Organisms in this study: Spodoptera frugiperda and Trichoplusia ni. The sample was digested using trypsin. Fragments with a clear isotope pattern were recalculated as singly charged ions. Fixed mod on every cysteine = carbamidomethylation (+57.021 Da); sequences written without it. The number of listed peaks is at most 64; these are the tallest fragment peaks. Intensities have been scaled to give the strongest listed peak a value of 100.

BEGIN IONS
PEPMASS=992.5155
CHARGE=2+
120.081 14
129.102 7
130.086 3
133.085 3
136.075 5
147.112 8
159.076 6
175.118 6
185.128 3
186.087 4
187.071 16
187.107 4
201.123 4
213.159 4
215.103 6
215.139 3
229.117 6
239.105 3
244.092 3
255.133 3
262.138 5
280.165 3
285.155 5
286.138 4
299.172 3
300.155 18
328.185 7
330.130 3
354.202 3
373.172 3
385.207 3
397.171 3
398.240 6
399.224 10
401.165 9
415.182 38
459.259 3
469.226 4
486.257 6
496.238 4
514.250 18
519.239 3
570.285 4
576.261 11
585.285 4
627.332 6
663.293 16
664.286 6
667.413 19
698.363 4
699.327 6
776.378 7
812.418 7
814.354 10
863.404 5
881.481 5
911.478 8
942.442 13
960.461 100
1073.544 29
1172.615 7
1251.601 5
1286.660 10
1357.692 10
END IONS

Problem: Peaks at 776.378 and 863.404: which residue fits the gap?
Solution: The gap amounts to 87.026; the matching residue is serine (S) at residue mass 87.032.

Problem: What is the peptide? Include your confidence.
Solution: DALDVLANVIPSLSGQEDK
ID confidence: 0.99

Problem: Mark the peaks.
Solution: 129.102 -> y1-H2O, 130.086 -> y1-NH3, 147.112 -> y1, 159.076 -> a2, 185.128 -> int AL, 186.087 -> int AN, 187.071 -> b2, 187.107 -> int DV-CO, 201.123 -> int SL, 213.159 -> int VL, 215.103 -> int DV, 229.117 -> int LD, 262.138 -> y2, 285.155 -> int ANV, 299.172 -> int LAN, 300.155 -> b3, 328.185 -> int LDV, 373.172 -> y3-H2O, 385.207 -> int PSLS, 397.171 -> b4-H2O, 398.240 -> int VLAN, 399.224 -> int ALDV, 415.182 -> b4, 486.257 -> a5, 496.238 -> b5-H2O, 514.250 -> b5, 519.239 -> y4, 570.285 -> int PSLSGQ, 576.261 -> y5, 627.332 -> b6, 663.293 -> y6, 776.378 -> y7, 812.418 -> b8, 863.404 -> y8, 911.478 -> b9, 942.442 -> y9-H2O, 960.461 -> y9, 1073.544 -> y10, 1172.615 -> y11, 1286.660 -> y12, 1357.692 -> y13

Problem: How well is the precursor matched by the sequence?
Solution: By calculation the m/z is 992.5153, which means an error of +0.2 ppm.

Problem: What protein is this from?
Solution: Coatomer subunit beta (LOC118263235, A0A9R0CVX8, Spodoptera frugiperda), residues 475 to 493 (other genes whose proteins hold it: 1).

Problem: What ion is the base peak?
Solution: m/z 960.461 is due to y9, that is, the last 9 residues (PSLSGQEDK), charge 1+.

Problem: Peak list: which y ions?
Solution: y1, y2, y4, y5, y6, y7, y8, y9, y10, y11, y12 and y13.